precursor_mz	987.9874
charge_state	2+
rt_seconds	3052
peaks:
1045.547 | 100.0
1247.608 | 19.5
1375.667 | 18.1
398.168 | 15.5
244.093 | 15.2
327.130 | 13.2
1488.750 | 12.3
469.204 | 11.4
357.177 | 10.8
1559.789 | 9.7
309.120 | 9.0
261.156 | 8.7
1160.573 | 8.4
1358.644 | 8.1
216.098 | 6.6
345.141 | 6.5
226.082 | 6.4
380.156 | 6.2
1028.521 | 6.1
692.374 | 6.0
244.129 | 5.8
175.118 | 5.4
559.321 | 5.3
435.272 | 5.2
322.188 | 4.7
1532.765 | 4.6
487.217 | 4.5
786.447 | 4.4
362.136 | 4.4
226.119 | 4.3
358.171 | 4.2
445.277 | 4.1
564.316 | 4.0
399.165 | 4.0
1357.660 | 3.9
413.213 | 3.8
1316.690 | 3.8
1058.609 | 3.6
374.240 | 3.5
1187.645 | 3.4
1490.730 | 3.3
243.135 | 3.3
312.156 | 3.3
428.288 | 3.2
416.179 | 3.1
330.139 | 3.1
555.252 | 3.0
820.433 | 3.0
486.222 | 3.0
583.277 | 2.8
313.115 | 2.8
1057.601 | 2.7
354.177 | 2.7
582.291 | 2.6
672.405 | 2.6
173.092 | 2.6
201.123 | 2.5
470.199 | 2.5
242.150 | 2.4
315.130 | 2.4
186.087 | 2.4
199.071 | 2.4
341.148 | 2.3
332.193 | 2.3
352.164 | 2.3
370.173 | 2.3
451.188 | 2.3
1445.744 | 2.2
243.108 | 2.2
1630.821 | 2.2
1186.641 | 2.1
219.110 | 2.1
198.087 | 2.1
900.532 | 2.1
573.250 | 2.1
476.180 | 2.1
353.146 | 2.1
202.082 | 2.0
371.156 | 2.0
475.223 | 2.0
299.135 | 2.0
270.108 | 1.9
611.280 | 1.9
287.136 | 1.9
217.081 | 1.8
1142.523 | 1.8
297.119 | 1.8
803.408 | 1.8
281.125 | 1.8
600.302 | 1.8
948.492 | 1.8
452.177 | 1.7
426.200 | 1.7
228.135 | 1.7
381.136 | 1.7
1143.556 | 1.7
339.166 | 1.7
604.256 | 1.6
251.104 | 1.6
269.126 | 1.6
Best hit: ENTAALQSDPQQQELFR, probability 99%
Monoisotopic mass: 1973.9443 Da
Precursor mass error: +8.1 ppm
Share of listed intensity explained: 66%
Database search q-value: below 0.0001
Protein's organism: Zalophus californianus
Neutral mass: 1973.960 Da
Residues the ladder does not order: E1-N2
Peaks accounted for:
  173.092 int(TA)
  175.118 y1
  216.098 a2
  226.082 b2-18
  226.119 int(PQ)
  242.150 int(LQ)
  243.135 int(EL)
  244.093 b2
  244.129 int(TAA)
  269.126 int(NTA-18)
  287.136 int(NTA)
  322.188 y2
  327.130 b3-18
  341.148 int(DPQ)
  345.141 b3
  354.177 int(PQQ)
  358.171 int(NTAA)
  398.168 b4-18
  416.179 b4
  435.272 y3
  469.204 b5-18
  487.217 b5
  564.316 y4
  582.291 b6-18
  583.277 b6-17
  600.302 b6
  611.280 int(PQQQE)
  692.374 y5
  803.408 y6-17
  820.433 y6
  948.492 y7
  1028.521 y8-17
  1045.547 y8
  1143.556 y9-17
  1160.573 y9
  1247.608 y10
  1357.660 y11-18
  1358.644 y11-17
  1375.667 y11
  1488.750 y12
  1559.789 y13
  1630.821 y14

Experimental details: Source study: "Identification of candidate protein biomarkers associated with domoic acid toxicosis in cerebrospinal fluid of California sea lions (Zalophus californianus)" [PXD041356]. Sample source (organism): Zalophus californianus. The protease here was trypsin. Source instrument: Orbitrap Fusion Lumos.